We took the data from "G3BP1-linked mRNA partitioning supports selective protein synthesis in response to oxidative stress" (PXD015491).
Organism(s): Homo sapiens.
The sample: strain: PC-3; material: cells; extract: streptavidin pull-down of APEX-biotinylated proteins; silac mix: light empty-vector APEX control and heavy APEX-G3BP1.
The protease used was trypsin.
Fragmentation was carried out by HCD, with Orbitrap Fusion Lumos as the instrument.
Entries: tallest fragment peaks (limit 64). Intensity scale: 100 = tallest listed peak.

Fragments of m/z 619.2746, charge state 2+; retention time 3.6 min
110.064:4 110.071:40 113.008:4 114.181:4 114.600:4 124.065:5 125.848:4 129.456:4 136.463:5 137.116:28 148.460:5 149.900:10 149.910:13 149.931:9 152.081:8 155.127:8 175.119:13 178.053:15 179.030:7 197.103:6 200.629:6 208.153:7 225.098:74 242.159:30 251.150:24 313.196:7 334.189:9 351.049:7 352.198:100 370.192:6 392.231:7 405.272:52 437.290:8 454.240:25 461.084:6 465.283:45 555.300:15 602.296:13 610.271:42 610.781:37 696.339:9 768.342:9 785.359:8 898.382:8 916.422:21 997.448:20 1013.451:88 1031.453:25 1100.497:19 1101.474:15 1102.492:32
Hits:
- HSPTEDEESAK[Label:13C(6)15N(2)] (tentative)
Observed mass: 1236.535 Da
Explained peaks: 110.071 is H immonium | 137.116 is y1-H2O | 155.127 is y1 | 197.103 is a2 | 208.153 is y2-H2O | 225.098 is b2 | 313.196 is y3 | 610.271 is precursor-H2O^2+ | 898.382 is y8-H2O | 1013.451 is y9